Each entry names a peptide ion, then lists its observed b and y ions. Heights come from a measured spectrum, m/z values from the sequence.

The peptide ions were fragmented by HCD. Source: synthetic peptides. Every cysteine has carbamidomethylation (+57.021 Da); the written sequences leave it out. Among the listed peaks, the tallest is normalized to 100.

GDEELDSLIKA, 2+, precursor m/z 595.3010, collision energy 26
173.056 <43> (b_2)
218.150 <100> (y_2)
302.098 <26> (b_3)
331.234 <18> (y_3)
380.234 <2> (y_7^2+)
431.141 <28> (b_4)
444.318 <6> (y_4)
509.277 <5> (y_9^2+)
531.350 <28> (y_5)
544.225 <12> (b_5)
646.377 <80> (y_6)
659.252 <9> (b_6)
746.284 <5> (b_7)
759.461 <86> (y_7)
859.368 <20> (b_8)
888.504 <60> (y_8)
972.452 <19> (b_9)
1017.546 <25> (y_9)

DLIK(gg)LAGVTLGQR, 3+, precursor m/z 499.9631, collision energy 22
175.119 <2> (y_1)
229.118 <38> (b_2)
237.145 <7> (y_4^2+)
287.669 <26> (y_5^2+)
303.178 <4> (y_2)
337.203 <4> (y_6^2+)
342.202 <12> (b_3)
349.216 <1> (b_5^2+)
360.199 <74> (y_3)
365.714 <3> (y_7^2+)
384.734 <4> (b_6^2+)
401.233 <5> (y_8^2+)
413.245 <2> (b_7^2+)
457.775 <6> (y_9^2+)
462.779 <7> (b_8^2+)
473.283 <40> (y_4)
513.303 <11> (b_9^2+)
569.845 <6> (b_10^2+)
574.331 <76> (y_5)
578.844 <58> (y_10^2+)
584.340 <6> (b_4)
635.385 <100> (y_11^2+)
673.399 <4> (y_6)
697.424 <9> (b_5)
730.421 <21> (y_7)
768.461 <8> (b_6)
801.458 <8> (y_8)
825.483 <17> (b_7)
914.542 <4> (y_9)
924.551 <16> (b_8)
1025.599 <11> (b_9)

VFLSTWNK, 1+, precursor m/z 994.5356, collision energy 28
261.156 <47> (y_2)
447.235 <100> (y_3)
548.308 <34> (b_5)
734.387 <7> (b_6)
848.430 <8> (b_7)

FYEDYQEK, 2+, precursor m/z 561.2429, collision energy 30
147.113 <3> (y_1)
276.155 <8> (y_2)
284.142 <11> (y_4^2+)
311.139 <16> (b_2)
404.214 <5> (y_3)
440.182 <2> (b_3)
487.709 <3> (y_7^2+)
555.209 <1> (b_4)
567.277 <21> (y_4)
682.304 <27> (y_5)
811.347 <100> (y_6)
974.410 <40> (y_7)